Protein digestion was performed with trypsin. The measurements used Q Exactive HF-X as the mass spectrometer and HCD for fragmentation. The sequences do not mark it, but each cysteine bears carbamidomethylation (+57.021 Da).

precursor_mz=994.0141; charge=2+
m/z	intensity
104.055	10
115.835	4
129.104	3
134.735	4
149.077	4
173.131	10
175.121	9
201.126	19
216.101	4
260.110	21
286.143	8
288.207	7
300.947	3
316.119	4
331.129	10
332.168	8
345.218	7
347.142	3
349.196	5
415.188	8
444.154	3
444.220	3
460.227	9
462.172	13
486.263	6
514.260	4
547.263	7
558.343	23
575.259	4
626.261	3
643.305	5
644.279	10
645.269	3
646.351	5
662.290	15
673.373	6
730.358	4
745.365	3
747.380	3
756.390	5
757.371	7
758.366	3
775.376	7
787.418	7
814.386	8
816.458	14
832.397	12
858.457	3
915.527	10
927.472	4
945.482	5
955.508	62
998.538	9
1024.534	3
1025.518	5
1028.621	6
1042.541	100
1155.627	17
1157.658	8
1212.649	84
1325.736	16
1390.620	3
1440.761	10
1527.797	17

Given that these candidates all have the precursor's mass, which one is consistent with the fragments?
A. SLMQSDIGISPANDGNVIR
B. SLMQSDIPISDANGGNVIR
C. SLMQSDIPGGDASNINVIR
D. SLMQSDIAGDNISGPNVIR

A
Matching the b and y ions to the spectrum gives 21 for A, 13 for B, 12 for C and 12 for D.

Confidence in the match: 0.99
Ions assigned: 104.055 imm. M, 173.131 a2, 175.121 y1, 201.126 b2, 216.101 int(QS), 260.110 int(MQ), 286.143 int(DIG), 288.207 y2, 331.129 int(QSD), 332.168 b3, 347.142 int(MQS), 460.227 b4, 462.172 int(MQSD), 547.263 b5, 558.343 y5, 644.279 b6-H2O, 645.269 b6-NH3, 662.290 b6, 673.373 y6, 747.380 a7, 757.371 b7-H2O, 775.376 b7, 787.418 y7, 814.386 b8-H2O, 832.397 b8, 858.457 y8, 927.472 b9-H2O, 945.482 b9, 955.508 y9, 1024.534 y10-H2O, 1025.518 y10-NH3, 1042.541 y10, 1155.627 y11, 1212.649 y12, 1325.736 y13, 1440.761 y14, 1527.797 y15